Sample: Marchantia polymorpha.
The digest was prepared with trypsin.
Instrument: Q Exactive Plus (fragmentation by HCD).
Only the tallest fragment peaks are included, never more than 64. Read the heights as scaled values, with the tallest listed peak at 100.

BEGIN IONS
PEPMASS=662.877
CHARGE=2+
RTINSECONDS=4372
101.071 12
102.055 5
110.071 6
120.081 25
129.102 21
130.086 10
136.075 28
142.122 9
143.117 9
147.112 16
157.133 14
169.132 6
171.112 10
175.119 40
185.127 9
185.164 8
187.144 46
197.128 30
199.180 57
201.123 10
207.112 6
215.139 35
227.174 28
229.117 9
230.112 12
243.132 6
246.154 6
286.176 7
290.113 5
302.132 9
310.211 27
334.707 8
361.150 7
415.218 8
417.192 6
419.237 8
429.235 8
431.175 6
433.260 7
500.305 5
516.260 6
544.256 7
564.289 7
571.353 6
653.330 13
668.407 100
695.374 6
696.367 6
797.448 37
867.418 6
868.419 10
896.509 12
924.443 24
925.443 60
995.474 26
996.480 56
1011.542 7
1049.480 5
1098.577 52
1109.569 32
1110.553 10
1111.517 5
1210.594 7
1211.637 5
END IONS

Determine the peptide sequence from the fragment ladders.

Precursor record: m/z 662.877 | charge 2+ | neutral mass 1323.739 Da.

y ions in order from the C-terminus, measured from water plus a proton (19.018):
y1 175.119: +156.101 = R
y 571.353: +396.234 = a gap (residues unknown)
y 668.407: +97.054 = P
y 797.448: +129.041 = E
y 896.509: +99.061 = V
y 1011.542: +115.033 = D
y 1098.577: +87.035 = S
Interval from the last y ion to the full peptide (MH+): 226.17 = maybe L/I + L/I

The b series goes from the N-terminus, and its starting value is a proton (1.007):
b2 227.174: +226.167 = maybe L/I + L/I
b4 429.235: +202.061 = maybe A + M, or D + S; order not shown

Together the steps give [226.167]SDVEP[396.234]R, with each open stretch written as its mass.

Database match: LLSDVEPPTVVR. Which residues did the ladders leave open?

- LL: calculated 226.168, observed 226.167
- PTVV: calculated 396.237, observed 396.234
The whole peptide comes to 1323.740 Da, against 1323.739 measured.

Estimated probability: 99%
Assigned peaks: 102.055 (Imm-E), 175.119 (y1), 199.180 (a2), 227.174 (b2), 302.132 (internal-SDV), 334.707 (y6++), 415.218 (internal-LSDV), 429.235 (b4), 431.175 (internal-SDVE), 571.353 (y5), 668.407 (y6), 797.448 (y7), 896.509 (y8), 1011.542 (y9), 1098.577 (y10)